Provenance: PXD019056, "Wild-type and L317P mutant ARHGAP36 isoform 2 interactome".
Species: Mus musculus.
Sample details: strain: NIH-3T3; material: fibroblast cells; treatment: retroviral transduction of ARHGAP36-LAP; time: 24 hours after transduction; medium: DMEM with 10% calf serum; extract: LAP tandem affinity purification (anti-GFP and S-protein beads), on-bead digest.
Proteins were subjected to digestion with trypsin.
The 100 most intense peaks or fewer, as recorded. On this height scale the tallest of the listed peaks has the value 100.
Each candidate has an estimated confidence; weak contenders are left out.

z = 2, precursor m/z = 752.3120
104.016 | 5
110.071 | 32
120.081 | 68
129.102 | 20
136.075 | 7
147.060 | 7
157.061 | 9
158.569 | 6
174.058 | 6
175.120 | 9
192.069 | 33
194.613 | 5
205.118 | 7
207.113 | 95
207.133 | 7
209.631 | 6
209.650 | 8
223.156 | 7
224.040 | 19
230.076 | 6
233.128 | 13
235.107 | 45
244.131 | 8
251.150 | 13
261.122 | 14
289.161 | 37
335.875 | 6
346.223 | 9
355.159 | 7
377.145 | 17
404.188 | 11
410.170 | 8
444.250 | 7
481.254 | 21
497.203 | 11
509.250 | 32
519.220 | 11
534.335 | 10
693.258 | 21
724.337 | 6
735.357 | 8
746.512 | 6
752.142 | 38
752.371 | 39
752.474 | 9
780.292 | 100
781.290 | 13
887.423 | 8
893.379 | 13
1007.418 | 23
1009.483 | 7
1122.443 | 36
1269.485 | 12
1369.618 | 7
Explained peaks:
780.292 → y6
207.113 → a2
120.081 → imm(F)
235.107 → b2
289.161 → y2
1122.443 → y9
1007.418 → y8
693.258 → y5
377.145 → FDN internal
781.290 → y6 iso1
893.379 → y7
497.203 → b4
519.220 → y4
404.188 → y3
175.120 → y1
410.170 → FFD internal
724.337 → b6
230.076 → DN internal
What it could be:
* SFFDNISC[Propionamide]DDNR (0.99)
Molecular formula: C62H90N18O24S
Monoisotopic mass: 1502.6096 Da
Explained intensity: 54%
Bonds covered: 10 of 11
Protein: Protein LSM14 homolog A (Lsm14a, Q8K2F8)
Position in protein: 367-378
Neutral mass: 1502.609 Da
Order not fixed by the main ion series: S1-F2